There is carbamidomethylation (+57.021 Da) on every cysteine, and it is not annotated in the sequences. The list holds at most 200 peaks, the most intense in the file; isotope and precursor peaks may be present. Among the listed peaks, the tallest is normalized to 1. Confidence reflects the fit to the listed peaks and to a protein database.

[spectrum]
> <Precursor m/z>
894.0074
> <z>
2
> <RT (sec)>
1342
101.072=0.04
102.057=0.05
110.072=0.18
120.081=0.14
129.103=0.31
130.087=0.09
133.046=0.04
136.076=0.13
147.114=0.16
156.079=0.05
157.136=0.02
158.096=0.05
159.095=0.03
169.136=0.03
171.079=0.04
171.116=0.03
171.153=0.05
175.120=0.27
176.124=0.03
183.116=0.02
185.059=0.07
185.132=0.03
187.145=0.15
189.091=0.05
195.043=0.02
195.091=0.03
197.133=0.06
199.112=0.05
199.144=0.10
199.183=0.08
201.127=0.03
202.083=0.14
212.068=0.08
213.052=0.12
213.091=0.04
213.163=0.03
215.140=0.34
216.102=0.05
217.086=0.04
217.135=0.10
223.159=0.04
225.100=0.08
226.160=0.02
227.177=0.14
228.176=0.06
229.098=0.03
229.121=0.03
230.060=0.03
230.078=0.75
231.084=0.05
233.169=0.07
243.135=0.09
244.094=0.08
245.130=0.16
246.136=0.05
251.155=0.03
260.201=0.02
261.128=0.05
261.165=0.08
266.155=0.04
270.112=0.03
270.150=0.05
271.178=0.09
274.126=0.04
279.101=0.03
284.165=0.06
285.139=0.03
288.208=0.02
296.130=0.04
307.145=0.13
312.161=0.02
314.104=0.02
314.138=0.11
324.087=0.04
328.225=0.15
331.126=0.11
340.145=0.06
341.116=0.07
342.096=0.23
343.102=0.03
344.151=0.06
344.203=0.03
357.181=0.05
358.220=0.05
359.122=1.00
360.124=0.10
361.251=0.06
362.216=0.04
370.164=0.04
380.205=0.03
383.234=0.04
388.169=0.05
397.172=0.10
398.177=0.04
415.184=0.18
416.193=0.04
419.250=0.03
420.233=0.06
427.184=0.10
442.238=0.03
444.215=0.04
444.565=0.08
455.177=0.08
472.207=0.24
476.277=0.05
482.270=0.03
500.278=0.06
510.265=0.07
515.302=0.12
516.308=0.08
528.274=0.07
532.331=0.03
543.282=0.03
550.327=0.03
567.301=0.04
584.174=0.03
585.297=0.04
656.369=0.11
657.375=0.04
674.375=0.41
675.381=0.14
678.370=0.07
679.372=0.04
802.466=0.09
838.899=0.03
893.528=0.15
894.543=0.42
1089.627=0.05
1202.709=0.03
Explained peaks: y1 +K at 147.114, y2 +I at 260.201, y3 +T at 361.251, y4 +D at 476.277, y6 +PT at 674.375, y7 +K at 802.466, y10 +TSV at 1089.627, y11 +I at 1202.709, b2 +DN at 230.078, b3 +E at 359.122, b4 +L at 472.207, b5 +L at 585.297, b12++ at 656.369, y1-H2O at 129.103, y1-NH3 at 130.087, b2-H2O at 212.068, b2-NH3 at 213.052, b3-H2O at 341.116, b3-NH3 at 342.096, b4-NH3 at 455.177, a2 at 202.083, a3 at 331.126, a4 at 444.215, internal-PTD at 314.138, internal-LIT at 328.225, internal-NEL at 357.181, internal-PTDT at 415.184, internal-PTDTI at 528.274, immonium E at 102.057, b2 isotope at 231.084, b3-NH3 isotope at 343.102, b3 isotope at 360.124, y6 isotope at 675.381
What it could be: {"DNELLITSVKPTDTIK": "near certain"}
Modifications: none; Chemical formula: C78H135N19O28; Precursor mass error: +15.6 ppm; Share of listed intensity explained: 45%; Order taken from the database: D1-N2, T7-V9, P11-T12

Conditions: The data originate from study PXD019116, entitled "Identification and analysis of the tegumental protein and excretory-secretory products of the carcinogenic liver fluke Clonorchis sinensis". The study's record names Rattus norvegicus and Clonorchis sinensis. Sample details: time: adult stage. The peptides come from proteins digested with trypsin. What were the spectra measured on? LTQ Orbitrap Elite.